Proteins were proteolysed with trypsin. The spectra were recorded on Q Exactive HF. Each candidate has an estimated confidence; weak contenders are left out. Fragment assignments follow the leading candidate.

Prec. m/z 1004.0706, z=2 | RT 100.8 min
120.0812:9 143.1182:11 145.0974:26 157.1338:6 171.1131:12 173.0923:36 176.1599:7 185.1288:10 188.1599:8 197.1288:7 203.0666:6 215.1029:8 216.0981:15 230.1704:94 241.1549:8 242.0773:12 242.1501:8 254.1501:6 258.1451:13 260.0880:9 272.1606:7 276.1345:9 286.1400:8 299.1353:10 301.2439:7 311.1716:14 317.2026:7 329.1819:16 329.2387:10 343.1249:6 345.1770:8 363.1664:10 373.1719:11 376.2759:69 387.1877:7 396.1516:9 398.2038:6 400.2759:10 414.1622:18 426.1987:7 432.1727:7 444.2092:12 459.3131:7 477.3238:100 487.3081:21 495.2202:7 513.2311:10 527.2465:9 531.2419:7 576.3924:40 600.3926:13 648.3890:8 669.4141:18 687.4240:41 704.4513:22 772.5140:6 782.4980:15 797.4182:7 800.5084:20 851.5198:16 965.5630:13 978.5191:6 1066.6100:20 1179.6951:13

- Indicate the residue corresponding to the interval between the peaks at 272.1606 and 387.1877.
  The observed gap, 115.0271, agrees with the residue mass of aspartate (D), 115.0269.

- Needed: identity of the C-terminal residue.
  Residue: lysine (K).

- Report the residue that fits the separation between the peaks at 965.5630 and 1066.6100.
  For a gap of 101.0470, the match is threonine (T), with residue mass 101.0477.

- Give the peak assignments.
  * 376.2759 = y1 +K(tmt)
* 477.3238 = y2 +T
* 576.3924 = y3 +V
* 704.4513 = y4 +Q
* 851.5198 = y5 +F
* 965.5630 = y6 +N
* 1066.6100 = y7 +T
* 1179.6951 = y8 +L
* 173.0923 = b2 +TA
* 272.1606 = b3 +V
* 387.1877 = b4 +D
* 531.2419 = b6 +SG
* 459.3131 = y2-H2O
* 687.4240 = y4-NH3
* 254.1501 = b3-H2O
* 513.2311 = b6-H2O
* 145.0974 = a2
* 143.1182 = internal-AV-CO
* 157.1338 = internal-IA-CO
* 171.1131 = internal-AV
* 185.1288 = internal-IA
* 203.0666 = internal-DS
* 215.1029 = internal-VD
* 216.0981 = internal-TN
* 242.0773 = internal-DSG-H2O
* 242.1501 = internal-GIA
* 258.1451 = internal-SGI
* 260.0880 = internal-DSG
* 276.1345 = internal-FQ
* 286.1400 = internal-AVD
* 311.1716 = internal-LTN-H2O
* 329.1819 = internal-LTN
* 363.1664 = internal-TNF
* 373.1719 = internal-AVDS
* 120.0812 = Imm-F
* 230.1704 = cleaved tag

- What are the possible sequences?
  TAVDSGIALLTNFQVTK(tmt) - 95%

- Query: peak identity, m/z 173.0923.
  You are looking at b2 at m/z 173.0923, which corresponds to the first 2 residues (TA), charge 1+.

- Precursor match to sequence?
  Error +0.8 ppm vs. calculated m/z 1004.0698.

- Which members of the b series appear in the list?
  b2, b3, b4 and b6.